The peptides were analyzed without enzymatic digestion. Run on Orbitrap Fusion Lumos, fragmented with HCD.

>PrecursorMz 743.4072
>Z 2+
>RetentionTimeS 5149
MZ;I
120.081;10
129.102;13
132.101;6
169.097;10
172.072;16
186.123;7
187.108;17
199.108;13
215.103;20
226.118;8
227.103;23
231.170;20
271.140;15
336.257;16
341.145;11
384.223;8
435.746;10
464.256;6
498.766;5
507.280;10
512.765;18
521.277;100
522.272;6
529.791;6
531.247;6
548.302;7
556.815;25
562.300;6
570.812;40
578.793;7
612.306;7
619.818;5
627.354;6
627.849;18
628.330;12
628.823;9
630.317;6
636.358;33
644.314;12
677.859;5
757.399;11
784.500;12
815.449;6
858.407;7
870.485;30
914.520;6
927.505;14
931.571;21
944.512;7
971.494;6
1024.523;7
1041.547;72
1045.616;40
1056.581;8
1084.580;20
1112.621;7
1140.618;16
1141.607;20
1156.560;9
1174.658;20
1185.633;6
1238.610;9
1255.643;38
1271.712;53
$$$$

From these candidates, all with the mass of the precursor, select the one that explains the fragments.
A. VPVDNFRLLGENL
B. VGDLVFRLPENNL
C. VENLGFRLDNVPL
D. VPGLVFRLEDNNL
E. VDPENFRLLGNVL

Candidate E: VDPENFRLLGNVL. Matched b and y ions per candidate: 2 for A, 2 for B, 2 for C, 2 for D and 16 for E.

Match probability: 0.99
Peak annotations: 120.081 [F immonium], 132.101 [y1], 187.108 [a2], 215.103 [b2], 231.170 [y2], 271.140 [int GNV], 341.145 [int PEN], 384.223 [y4-18], 562.300 [b10-18^2], 619.818 [b11-17^2], 627.354 [y11-18^2], 627.849 [y11-17^2], 628.330 [b11^2], 636.358 [y11^2], 644.314 [int PENFR], 677.859 [b12^2], 757.399 [int PENFRL], 784.500 [y7], 858.407 [b7], 931.571 [y8], 971.494 [b8], 1045.616 [y9], 1056.581 [a9], 1084.580 [b9], 1141.607 [b10], 1174.658 [y10], 1238.610 [b11-17], 1255.643 [b11], 1271.712 [y11]